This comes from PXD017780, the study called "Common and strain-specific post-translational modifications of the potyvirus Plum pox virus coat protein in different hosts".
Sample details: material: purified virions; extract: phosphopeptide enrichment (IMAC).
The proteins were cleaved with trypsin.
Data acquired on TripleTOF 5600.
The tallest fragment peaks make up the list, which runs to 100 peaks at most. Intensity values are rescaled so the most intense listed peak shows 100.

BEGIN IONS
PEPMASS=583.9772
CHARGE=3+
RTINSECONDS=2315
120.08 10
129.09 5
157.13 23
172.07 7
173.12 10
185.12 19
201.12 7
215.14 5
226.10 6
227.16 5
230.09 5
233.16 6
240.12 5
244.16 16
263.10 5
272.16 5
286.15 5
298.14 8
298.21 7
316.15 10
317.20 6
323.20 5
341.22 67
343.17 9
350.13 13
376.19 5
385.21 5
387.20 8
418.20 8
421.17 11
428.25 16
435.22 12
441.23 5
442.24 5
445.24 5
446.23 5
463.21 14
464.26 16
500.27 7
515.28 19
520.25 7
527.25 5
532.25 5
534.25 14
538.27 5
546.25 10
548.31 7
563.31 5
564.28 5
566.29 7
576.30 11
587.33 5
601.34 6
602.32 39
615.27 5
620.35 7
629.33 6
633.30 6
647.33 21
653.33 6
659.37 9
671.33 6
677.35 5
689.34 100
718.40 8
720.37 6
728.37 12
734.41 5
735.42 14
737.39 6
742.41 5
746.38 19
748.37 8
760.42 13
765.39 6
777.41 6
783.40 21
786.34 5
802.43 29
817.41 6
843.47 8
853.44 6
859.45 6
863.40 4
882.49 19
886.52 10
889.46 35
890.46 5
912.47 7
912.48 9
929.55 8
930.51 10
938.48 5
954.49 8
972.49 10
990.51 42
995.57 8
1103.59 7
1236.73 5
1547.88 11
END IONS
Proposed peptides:
1. AIISDFITSLSSSSPPK (99%)
Mods: none | Monoisotopic mass: 1748.9196 Da | Error: -5.6 ppm | Explained intensity: 49% | Backbone bonds with an ion: 13 of 16 | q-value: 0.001
Annotation:
244.16: y2
341.22: y3
428.25: y4
515.28: y5
602.32: y6
689.34: y7
802.43: y8
889.46: y9
990.51: y10
1103.59: y11
783.40: y15^2+
298.21: b3
500.27: b5
647.33: b6
760.42: b7
671.33: y7-H2O
972.49: y10-H2O
629.33: b6-H2O
742.41: b7-H2O
843.47: b8-H2O
930.51: b9-H2O
201.12: int. IS
215.14: int. IT
263.10: int. DF
298.14: int. ISD-H2O
316.15: int. ISD
463.21: int. ISDF
120.08: F immonium